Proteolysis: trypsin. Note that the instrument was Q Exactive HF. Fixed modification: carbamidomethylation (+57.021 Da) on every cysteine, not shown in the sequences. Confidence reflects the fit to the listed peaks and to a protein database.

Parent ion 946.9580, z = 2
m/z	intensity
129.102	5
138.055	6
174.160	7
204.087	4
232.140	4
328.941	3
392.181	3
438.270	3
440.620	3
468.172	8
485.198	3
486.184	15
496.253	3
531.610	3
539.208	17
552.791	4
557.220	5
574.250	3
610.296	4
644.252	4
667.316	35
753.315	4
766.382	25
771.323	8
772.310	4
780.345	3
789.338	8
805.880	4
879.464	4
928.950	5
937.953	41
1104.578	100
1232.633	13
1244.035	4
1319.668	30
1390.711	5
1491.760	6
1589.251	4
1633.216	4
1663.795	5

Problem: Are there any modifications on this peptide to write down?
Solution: No.

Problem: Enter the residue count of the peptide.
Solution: Peptide length = 19 residues.

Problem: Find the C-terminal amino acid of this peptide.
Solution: Arginine, symbol R.

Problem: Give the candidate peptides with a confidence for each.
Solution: QTGDTASQPQIVGGGTYGR
Confidence: 99%

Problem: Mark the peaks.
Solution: 232.140 [y2], 438.270 [PQIV internal], 485.198 [b5-H2O], 486.184 [b5-NH3], 496.253 [y4], 552.791 [y11^2+], 557.220 [b6-NH3], 574.250 [b6], 610.296 [y6], 644.252 [b7-NH3], 667.316 [y7], 766.382 [y8], 771.323 [b8-H2O], 772.310 [b8-NH3], 789.338 [b8], 879.464 [y9], 937.953 [parent-H2O^2+], 1104.578 [y11], 1232.633 [y12], 1319.668 [y13], 1390.711 [y14], 1491.760 [y15], 1663.795 [y17]

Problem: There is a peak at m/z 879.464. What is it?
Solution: The ion y9 gives the peak at m/z 879.464; it corresponds to the last 9 residues (IVGGGTYGR), charge 1+.